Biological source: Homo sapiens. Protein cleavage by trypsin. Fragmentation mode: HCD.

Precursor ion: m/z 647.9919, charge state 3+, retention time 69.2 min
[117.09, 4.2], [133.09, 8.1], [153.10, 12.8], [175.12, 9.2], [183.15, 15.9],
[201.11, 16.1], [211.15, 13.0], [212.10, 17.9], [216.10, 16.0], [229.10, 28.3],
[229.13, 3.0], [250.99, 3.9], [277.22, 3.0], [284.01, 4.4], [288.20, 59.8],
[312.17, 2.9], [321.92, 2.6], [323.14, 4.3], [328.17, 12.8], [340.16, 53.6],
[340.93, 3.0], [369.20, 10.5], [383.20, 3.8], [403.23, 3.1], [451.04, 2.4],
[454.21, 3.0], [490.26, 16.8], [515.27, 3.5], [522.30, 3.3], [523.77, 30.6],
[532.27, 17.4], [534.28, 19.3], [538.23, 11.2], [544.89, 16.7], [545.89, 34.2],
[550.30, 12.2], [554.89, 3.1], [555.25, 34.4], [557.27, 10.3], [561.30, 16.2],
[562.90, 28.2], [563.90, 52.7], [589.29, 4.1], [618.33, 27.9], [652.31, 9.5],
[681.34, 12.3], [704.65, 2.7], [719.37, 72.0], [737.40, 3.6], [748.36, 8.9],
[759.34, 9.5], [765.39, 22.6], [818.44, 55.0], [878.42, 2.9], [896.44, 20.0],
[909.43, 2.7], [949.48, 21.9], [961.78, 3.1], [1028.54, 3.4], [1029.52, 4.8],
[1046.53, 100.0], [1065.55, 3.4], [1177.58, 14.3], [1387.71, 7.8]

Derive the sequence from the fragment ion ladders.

The precursor appears at m/z 647.9919 with charge 3+; its neutral mass is 1940.954 Da.

Stepping through the y ions from the C-terminus, beginning from water plus a proton (19.018):
y1 175.12: +156.10 = R
y2 288.20: +113.08 = L/I
y3 403.23: +115.03 = D
y4 490.26: +87.03 = S
y5 618.33: +128.07 = Q
y6 719.37: +101.04 = T
y7 818.44: +99.07 = V
y8 949.48: +131.04 = M
y9 1046.53: +97.05 = P
y10 1177.58: +131.05 = M
y12 1387.71: +210.13 = a gap consistent with L/I + P
Mass difference, last y ion to MH+: 554.25 = unidentified residues

b ladder from the N-terminus, baseline proton = 1.007:
b2 216.10: +215.09 = a gap consistent with N + T, or Q + S
b? 555.25: +339.15 = unidentified residues
b? 652.31: +97.06 = P
b? 765.39: +113.08 = L/I
b? 896.44: +131.05 = M

So far the sequence reads (215.09 Da)(339.15 Da)PLMPMVTQSDLR, with masses in place of the unread parts. L is written for L/I.

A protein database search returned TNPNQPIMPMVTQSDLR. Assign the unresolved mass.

Gap 215.09 -> TN (215.091)
Gap 339.15 -> PNQ (339.154)
Peptide mass: 1940.945 Da (calculated).

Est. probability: 99%
Peak identities: y(1) 175.12 | internal-PI-CO 183.15 | internal-MP-CO 201.11 | internal-PI 211.15 | internal-NP 212.10 | b(2) 216.10 | internal-MP 229.10 | y(2) 288.20 | internal-PMV 328.17 | internal-PNQ 340.16 | y(3) 403.23 | internal-NPNQ 454.21 | y(4) 490.26 | y(9)^2+ 523.77 | b(5)-NH3 538.23 | internal-PNQPI 550.30 | b(5) 555.25 | internal-PMVTQ 557.27 | y(10)^2+ 589.29 | y(5) 618.33 | b(6) 652.31 | internal-PNQPIM 681.34 | y(6) 719.37 | a(7) 737.40 | b(7)-NH3 748.36 | b(7) 765.39 | y(7) 818.44 | b(8)-H2O 878.42 | b(8) 896.44 | y(8) 949.48 | y(9) 1046.53 | y(10) 1177.58 | y(12) 1387.71